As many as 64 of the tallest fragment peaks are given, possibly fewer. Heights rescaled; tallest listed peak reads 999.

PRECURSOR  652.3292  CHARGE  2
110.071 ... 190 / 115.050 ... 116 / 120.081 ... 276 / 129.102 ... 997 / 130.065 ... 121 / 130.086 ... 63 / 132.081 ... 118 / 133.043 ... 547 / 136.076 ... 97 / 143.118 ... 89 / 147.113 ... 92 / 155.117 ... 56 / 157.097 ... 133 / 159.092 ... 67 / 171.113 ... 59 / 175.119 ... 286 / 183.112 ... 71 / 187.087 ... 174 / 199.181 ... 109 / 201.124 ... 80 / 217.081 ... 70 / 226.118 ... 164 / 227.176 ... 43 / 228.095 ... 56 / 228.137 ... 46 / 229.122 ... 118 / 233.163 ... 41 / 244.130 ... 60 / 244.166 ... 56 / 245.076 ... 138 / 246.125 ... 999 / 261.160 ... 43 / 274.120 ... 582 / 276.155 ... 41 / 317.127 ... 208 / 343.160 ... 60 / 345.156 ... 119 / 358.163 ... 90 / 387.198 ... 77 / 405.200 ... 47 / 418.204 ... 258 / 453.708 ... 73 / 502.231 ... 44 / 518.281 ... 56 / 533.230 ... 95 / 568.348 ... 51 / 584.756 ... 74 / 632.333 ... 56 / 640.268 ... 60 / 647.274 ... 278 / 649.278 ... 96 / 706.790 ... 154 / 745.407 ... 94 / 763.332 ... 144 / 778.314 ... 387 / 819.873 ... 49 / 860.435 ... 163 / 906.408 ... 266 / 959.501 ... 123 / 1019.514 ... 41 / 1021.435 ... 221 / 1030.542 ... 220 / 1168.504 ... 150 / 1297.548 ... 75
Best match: SWAVDLNLEEK - 99%
Precursor error: -1.3 ppm | Backbone bonds with an ion: 8 of 10 | Order not fixed by the main ion series: S1-W2, L6-N7
Explained peaks:
mz,ion
129.102,y1-H2O
130.086,y1-NH3
147.113,y1
159.092,imm W
246.125,a2
274.120,b2
276.155,y2
343.160,DLN internal
345.156,b3
405.200,y3
518.281,y4
745.407,y6
860.435,y7
959.501,y8
1030.542,y9

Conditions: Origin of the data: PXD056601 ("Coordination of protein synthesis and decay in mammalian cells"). Species: Mus musculus. Digestion protease: trypsin. MS instrument: Orbitrap Exploris 480 | fragmentation: HCD.